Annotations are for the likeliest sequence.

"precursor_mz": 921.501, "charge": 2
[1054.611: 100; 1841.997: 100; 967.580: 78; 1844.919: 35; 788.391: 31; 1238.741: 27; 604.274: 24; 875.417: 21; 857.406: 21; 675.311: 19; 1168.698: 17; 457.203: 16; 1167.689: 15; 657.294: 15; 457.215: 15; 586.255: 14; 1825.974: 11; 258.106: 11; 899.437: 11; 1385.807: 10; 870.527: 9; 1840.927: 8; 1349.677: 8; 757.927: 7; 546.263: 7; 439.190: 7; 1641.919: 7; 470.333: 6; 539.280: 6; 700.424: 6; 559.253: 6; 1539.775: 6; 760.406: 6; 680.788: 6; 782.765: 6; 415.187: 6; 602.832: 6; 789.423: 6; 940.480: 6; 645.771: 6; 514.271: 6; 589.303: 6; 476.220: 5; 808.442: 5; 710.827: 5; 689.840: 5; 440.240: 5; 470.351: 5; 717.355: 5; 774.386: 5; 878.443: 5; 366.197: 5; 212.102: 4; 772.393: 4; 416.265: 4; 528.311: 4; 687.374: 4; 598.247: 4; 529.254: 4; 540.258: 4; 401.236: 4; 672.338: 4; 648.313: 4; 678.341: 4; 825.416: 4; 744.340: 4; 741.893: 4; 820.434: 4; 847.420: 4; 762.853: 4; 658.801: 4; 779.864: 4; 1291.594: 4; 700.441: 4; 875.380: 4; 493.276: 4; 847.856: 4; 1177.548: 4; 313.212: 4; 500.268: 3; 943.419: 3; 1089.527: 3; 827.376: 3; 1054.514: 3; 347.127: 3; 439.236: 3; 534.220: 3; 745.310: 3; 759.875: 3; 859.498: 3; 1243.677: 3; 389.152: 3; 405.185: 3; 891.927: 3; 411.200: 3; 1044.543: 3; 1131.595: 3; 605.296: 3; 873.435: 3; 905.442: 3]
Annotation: 470.333 is y4; 700.424 is y6; 870.527 is y8; 967.580 is y9; 1054.611 is y10; 1167.689 is y11; 1238.741 is y12; 1385.807 is y13; 1641.919 is y16; 258.106 is b3; 457.203 is b5; 604.274 is b6; 675.311 is b7; 788.391 is b8; 875.417 is b9; 439.190 is b5-18; 586.255 is b6-18; 657.294 is b7-18; 857.406 is b9-18; 1841.997 is p; 1168.698 is y11 13C
Likeliest peptide: EAGAQFAISPGLTEPLLK, confident
Mods: none
Molecular formula: C84H136N20O26
Calculated monoisotopic mass: 1840.9935 Da
Explained intensity: 58%
Cleavages seen: 10 of 17
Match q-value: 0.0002
Observed mass: 1840.987 Da
Termini: one end was not made by the enzyme

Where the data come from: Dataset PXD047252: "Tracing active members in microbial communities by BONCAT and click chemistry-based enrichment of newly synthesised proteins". Organisms in this study: Saccharomyces cerevisiae and Escherichia coli str. K-12 substr. W3110. Recorded for this sample: extract: newly synthesised protein eluate (amino acid-blocked streptavidin beads). Cleaved with trypsin. Data were collected on Bruker Daltonics timsTOF series.